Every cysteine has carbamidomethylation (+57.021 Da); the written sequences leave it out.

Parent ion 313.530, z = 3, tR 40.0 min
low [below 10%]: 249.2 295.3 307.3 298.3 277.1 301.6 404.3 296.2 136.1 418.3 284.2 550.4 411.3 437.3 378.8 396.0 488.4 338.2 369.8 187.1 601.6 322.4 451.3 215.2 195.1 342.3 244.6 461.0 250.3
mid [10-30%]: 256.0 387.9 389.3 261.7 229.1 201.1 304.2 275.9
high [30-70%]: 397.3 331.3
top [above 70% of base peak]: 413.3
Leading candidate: ISHLVLTR, probability 0.70; or ISHIVLTR, probability 0.30
Peak labels for the leading candidate: y3+ = 389.3, y4+ = 488.4, y6++ = 369.8, y7++ = 413.3, b2+ = 201.1, b3+ = 338.2, b4+ = 451.3, b5+ = 550.4

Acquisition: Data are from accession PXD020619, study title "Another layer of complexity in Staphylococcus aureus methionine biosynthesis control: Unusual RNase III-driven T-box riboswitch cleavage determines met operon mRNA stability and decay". The sample derives from Staphylococcus aureus subsp. aureus str. Newman. Proteolysis: trypsin. Fragmentation | CID. Fragment m/z values are accurate only to about 0.5.